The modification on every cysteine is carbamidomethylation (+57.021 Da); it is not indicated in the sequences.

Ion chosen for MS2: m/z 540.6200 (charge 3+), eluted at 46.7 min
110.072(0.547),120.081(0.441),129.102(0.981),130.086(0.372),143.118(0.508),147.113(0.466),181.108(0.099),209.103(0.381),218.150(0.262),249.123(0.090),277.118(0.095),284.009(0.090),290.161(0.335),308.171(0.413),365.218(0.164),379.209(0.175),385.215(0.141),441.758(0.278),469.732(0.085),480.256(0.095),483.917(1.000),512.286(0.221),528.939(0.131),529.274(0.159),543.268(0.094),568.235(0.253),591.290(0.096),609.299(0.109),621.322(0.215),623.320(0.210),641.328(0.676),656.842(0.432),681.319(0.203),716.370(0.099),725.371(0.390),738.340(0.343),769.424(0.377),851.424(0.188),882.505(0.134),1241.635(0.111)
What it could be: {"GIHATEELKEFFAK": 0.99}
Formula: C75H114N18O22 | Monoisotopic mass: 1618.8355 Da | Cleavages seen: 12 of 13 | Protein match: Twinfilin-2 (TWF2, Q6IBS0) | Protein's organism: Homo sapiens | Order not fixed by the main ion series: G1-I2
Annotation:
110.072: Imm-H
120.081: Imm-F
129.102: y1-H2O
130.086: y1-NH3
143.118: a2
147.113: y1
181.108: int HA-CO
209.103: int HA
218.150: y2
249.123: int EF-CO
277.118: int EF
290.161: b3-H2O
308.171: b3
365.218: y3
379.209: b4
385.215: y6^2
441.758: y7^2
480.256: b5
483.917: y12^3
512.286: y4
591.290: b6-H2O
609.299: b6
621.322: y10^2
623.320: y5-H2O
641.328: y5
656.842: y11^2
716.370: y12-H2O^2
725.371: y12^2
738.340: b7
769.424: y6
851.424: b8
882.505: y7
1241.635: y10

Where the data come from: Taxon: Homo sapiens. Tandem mass spectra were obtained by HCD.